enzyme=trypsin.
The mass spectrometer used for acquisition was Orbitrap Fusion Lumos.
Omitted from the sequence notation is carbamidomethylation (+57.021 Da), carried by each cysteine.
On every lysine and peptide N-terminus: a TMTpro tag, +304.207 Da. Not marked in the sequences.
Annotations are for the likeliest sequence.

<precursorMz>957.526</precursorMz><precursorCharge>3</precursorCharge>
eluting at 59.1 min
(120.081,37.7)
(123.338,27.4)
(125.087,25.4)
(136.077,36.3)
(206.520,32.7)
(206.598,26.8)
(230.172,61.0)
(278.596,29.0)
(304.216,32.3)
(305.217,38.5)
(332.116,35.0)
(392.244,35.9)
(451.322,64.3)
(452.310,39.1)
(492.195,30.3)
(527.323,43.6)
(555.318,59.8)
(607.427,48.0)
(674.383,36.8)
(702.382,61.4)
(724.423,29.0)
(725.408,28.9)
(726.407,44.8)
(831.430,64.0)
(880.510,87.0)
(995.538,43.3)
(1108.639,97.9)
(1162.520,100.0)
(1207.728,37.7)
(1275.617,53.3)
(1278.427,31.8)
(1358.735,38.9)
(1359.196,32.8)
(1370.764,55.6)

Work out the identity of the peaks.
y1 (451.322); y2 (607.427); y2(2+) (304.216); y5 (880.510); y6 (995.538); y7 (1108.639); y9 (1370.764); b1 (392.244); b2 (555.318); b3 (702.382); b4 (831.430); a2 (527.323); a3 (674.383); immonium F (120.081); immonium Y (136.077); cleaved tag (305.217)

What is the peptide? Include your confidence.
SYFENTDILIYVIDSADRK
Confidence: firm